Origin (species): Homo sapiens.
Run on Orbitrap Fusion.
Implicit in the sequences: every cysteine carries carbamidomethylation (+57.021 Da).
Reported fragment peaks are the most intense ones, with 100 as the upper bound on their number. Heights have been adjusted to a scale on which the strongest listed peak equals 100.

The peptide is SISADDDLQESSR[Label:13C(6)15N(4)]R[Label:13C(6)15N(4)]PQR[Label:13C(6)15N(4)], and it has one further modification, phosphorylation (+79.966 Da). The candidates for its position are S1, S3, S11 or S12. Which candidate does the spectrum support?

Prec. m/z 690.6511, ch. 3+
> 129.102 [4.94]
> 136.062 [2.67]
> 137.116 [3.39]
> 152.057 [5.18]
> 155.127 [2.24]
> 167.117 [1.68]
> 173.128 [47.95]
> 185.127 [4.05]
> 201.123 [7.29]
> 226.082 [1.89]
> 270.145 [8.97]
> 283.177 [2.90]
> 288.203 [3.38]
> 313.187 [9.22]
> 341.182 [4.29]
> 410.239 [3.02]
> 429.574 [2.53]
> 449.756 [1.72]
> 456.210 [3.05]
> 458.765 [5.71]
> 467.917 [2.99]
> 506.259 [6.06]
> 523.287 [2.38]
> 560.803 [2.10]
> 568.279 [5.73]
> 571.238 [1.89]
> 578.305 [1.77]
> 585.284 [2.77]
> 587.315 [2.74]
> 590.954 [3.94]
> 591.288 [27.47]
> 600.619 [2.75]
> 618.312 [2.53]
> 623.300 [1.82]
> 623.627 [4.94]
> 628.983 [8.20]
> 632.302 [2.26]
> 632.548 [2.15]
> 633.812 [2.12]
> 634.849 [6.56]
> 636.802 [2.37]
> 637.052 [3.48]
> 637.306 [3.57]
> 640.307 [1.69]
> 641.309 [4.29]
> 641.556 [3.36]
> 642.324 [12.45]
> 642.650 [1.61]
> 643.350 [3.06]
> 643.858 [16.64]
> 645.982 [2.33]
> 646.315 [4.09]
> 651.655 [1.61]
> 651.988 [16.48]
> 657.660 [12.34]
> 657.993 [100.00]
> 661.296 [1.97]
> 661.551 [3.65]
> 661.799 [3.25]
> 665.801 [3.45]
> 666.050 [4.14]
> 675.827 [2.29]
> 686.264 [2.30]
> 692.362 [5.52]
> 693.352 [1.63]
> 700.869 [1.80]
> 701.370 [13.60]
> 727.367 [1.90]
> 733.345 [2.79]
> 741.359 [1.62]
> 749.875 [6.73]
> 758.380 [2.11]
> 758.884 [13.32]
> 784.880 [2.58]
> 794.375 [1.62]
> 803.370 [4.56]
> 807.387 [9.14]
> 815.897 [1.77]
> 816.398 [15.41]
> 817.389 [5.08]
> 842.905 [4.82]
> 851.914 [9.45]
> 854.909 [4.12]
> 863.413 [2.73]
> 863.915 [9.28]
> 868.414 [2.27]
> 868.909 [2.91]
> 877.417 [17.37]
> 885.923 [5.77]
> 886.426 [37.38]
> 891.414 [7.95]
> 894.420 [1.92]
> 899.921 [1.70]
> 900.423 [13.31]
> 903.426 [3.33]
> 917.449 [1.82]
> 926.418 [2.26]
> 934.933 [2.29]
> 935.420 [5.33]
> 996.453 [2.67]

b2 at 201.123 and y15^2+ at 935.420: consistent with S3, not with S1. Checked against y10^2+ at 643.858, y11^2+ at 701.370 and y13^2+ at 816.398: S3 fits, no fit for S11. For y10^2+ at 643.858, y11^2+ at 701.370 and y13^2+ at 816.398, S3 gives a match and placement on S12 gives none. The modified site is S3, giving SIS[Phospho]ADDDLQESSR[Label:13C(6)15N(4)]R[Label:13C(6)15N(4)]PQR[Label:13C(6)15N(4)].

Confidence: 98%
Peak identities:
  167.117 y1-18
  173.128 a2
  185.127 y1
  201.123 b2
  270.145 b3-98
  313.187 y2
  341.182 b4-98
  410.239 y3
  449.756 y7-18^2+
  456.210 b5-98
  458.765 y7^2+
  523.287 y8^2+
  568.279 y14^3+
  571.238 b6-98
  578.305 y9-18^2+
  587.315 y9^2+
  634.849 y10-18^2+
  643.858 y10^2+
  657.993 p-98^3+
  686.264 b7-98
  692.362 y11-18^2+
  701.370 y11^2+
  749.875 y12-18^2+
  758.884 y12^2+
  807.387 y13-18^2+
  816.398 y13^2+
  842.905 y14-18^2+
  851.914 y14^2+
  886.426 y15-98^2+
  894.420 b16-98^2+
  926.418 y15-18^2+
  935.420 y15^2+